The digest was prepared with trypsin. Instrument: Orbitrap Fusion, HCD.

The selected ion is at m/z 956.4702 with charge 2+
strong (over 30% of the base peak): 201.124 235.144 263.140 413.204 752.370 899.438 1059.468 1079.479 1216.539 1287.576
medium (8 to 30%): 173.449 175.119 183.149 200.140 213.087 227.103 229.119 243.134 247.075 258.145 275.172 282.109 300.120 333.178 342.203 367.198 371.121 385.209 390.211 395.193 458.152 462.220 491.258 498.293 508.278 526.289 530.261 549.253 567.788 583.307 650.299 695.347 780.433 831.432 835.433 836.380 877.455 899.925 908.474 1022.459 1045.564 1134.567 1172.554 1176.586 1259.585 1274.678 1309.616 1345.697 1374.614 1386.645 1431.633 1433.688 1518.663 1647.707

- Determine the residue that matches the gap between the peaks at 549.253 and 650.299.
  A difference of 101.046 is observed; it matches threonine (T), residue mass 101.048.

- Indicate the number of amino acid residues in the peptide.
  The peptide is 17 residues long.

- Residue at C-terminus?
  The residue is lysine (K).

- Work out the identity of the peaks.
  333.178 y3 +GEK
462.220 y4 +E
549.253 y5 +S
650.299 y6 +T
836.380 y7 +W
1022.459 y8 +W
1079.479 y9 +G
1216.539 y10 +H
1287.576 y11 +A
1386.645 y12 +V
899.925 y16 2+
413.204 b4
526.289 b5 +I
258.145 y2-H2O
395.193 b4-H2O
508.278 b5-H2O
183.149 a2
385.209 a4
498.293 a5
282.109 int PDS-H2O
300.120 int PDS
583.307 int PDSIVA

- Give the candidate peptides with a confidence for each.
  * LPDSIVAHGWWTSEGEK - 98%

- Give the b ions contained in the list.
  b4 and b5.